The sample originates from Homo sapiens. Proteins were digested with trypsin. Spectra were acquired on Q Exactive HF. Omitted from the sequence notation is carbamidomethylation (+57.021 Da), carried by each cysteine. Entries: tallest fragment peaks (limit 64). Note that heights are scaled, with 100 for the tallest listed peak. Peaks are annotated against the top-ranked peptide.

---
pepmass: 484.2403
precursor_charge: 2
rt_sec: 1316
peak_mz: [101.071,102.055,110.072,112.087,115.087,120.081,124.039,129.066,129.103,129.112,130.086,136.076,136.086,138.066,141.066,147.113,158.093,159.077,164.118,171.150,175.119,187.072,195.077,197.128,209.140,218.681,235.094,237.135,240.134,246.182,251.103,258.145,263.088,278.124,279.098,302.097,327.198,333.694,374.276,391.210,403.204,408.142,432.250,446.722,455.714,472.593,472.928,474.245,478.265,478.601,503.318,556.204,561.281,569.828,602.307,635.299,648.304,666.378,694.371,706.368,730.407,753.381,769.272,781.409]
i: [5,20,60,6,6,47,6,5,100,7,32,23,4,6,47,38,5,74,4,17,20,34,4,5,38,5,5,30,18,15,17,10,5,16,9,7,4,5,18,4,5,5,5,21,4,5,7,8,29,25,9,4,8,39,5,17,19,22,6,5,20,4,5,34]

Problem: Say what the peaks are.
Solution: {"102.055": "E immonium", "129.103": "y1-H2O+", "130.086": "y1-NH3+", "136.076": "Y immonium", "147.113": "y1+", "159.077": "a2+", "187.072": "b2+", "246.182": "y2+", "302.097": "b3+", "333.694": "y5++", "374.276": "y3+", "391.210": "y6++", "408.142": "int EDY", "446.722": "y7-H2O++", "503.318": "y4+", "666.378": "y5+", "781.409": "y6+"}

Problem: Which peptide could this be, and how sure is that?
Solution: GEDYEKVK
Est. probability: 99%

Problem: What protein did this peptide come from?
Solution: Pre-mRNA-splicing factor SYF2 (SYF2, O95926), residues 92 to 99.

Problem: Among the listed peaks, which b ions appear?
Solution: b2 and b3.

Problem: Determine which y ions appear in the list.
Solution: y1, y2, y3, y4, y5 and y6.